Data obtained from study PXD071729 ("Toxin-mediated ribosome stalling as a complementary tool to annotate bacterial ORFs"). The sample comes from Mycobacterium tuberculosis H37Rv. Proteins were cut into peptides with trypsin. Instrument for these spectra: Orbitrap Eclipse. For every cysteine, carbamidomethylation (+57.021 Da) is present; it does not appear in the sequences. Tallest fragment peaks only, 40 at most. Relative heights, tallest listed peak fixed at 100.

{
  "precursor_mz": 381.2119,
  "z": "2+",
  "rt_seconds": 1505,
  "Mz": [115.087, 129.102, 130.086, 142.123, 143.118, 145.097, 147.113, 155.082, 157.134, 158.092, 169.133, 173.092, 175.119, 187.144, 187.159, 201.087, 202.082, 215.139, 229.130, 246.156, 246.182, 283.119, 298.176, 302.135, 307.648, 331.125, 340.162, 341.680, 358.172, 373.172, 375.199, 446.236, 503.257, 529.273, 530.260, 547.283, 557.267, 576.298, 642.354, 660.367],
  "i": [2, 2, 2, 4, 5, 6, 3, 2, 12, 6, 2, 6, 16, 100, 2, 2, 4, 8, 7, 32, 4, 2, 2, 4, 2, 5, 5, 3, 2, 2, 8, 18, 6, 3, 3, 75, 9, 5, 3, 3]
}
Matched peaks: 175.119 y1+ +R, 246.156 y2+ +A, 375.199 y3+ +E, 446.236 y4+ +A, 547.283 y5+ +T, 660.367 y6+ +L, 215.139 b2+ +TL, 158.092 y1-NH3+, 229.130 y2-NH3+, 358.172 y3-NH3+, 529.273 y5-H2O+, 530.260 y5-NH3+, 642.354 y6-H2O+, 298.176 b3-H2O+, 187.144 a2+, 145.097 internal TA-CO, 155.082 internal TA-H2O, 173.092 internal TA, 201.087 internal AE, 302.135 internal TAE, 373.172 internal TAEA
Peptide: TLTAEAR
Confidence: near certain, 99%
Mods: none
Elemental formula: C31H56N10O12
Monoisotopic mass: 760.4079 Da
Matched intensity: 80%
Protein's organism: Mycobacterium tuberculosis
Measured neutral mass: 760.409 Da
Stretches of unproven order: none